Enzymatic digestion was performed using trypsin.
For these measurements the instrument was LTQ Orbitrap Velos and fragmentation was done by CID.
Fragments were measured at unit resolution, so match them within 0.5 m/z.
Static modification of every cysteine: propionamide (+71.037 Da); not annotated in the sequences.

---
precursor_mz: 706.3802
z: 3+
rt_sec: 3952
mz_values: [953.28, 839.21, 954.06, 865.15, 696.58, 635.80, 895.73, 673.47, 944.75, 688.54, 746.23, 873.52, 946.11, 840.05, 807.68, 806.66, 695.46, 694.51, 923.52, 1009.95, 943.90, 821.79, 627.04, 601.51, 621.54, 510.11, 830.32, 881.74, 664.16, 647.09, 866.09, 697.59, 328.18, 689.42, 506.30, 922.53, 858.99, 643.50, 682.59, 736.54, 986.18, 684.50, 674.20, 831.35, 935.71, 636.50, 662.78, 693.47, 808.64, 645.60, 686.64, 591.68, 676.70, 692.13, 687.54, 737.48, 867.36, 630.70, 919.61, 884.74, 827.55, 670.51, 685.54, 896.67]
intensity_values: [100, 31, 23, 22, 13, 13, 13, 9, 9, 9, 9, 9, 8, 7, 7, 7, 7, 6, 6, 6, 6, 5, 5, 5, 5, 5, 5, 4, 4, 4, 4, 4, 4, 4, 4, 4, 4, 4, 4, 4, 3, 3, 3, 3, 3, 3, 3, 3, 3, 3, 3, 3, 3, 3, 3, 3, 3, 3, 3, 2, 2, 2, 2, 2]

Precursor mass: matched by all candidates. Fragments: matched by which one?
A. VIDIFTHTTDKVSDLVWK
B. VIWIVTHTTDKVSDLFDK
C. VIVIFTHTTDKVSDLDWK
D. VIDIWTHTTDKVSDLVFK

Best fit: D
b and y ions matched in the spectrum: 9 for A, 4 for B, 6 for C and 16 for D.

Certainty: firm
Peak annotations: 328.18 b3, 506.30 y4, 635.80 y16 3+, 673.47 y17 3+, 696.58 b12-H2O 2+, 746.23 y13 2+, 839.21 y14 2+, 895.73 y15 2+, 953.28 y16 2+